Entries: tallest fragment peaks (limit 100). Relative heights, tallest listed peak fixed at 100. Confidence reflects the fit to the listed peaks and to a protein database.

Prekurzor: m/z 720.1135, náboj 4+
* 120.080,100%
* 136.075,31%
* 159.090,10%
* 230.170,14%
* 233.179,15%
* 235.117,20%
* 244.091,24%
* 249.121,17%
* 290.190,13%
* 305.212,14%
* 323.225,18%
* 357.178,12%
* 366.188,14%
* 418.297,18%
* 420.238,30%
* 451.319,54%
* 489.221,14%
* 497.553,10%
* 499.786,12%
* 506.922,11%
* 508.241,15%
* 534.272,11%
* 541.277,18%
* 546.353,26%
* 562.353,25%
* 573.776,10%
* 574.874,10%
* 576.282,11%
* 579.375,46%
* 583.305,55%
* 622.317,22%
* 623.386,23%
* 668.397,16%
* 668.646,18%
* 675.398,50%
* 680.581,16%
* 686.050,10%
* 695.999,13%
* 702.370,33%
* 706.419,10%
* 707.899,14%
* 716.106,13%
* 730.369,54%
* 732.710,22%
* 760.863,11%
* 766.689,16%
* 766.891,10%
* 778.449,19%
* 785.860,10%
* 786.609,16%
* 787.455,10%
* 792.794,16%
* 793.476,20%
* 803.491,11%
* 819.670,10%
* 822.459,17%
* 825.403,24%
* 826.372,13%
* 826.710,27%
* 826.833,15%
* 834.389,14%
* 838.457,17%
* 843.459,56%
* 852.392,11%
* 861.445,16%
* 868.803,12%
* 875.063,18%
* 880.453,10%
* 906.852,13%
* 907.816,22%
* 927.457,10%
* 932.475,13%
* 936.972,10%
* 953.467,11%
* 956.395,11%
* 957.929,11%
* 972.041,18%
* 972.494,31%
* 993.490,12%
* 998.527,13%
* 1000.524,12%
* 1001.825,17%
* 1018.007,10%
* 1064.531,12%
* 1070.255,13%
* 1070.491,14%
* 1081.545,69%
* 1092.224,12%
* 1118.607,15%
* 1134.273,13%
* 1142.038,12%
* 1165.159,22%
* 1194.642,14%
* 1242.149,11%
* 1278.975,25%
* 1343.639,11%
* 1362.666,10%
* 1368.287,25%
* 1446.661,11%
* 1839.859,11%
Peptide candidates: {"[TMTpro]-DYFLEFEGDPHC[Carbamidomethyl]LR[Deamidated]DVQK[TMTpro]": 0.40}
Annotated peaks: 120.080: imm. F, 843.459: b4, 583.305: b2, 451.319: y1, 730.369: b3, 579.375: y2, 702.370: a3, 972.494: b5, 136.075: imm. Y, 420.238: b1, 562.353: y2-NH3, 793.476: y4, 305.212: whole tag, 290.190: y2^2, 953.467: y13^2, 1018.007: y14^2

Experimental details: Taxon: Homo sapiens. Sample conditions: run type: fraction series; material: spinal cord tissue; extract: high-pH reversed-phase peptide fraction; fraction: 62. Peptides were produced with trypsin as the protease. Precursors were fragmented using HCD; instrument: Orbitrap Astral.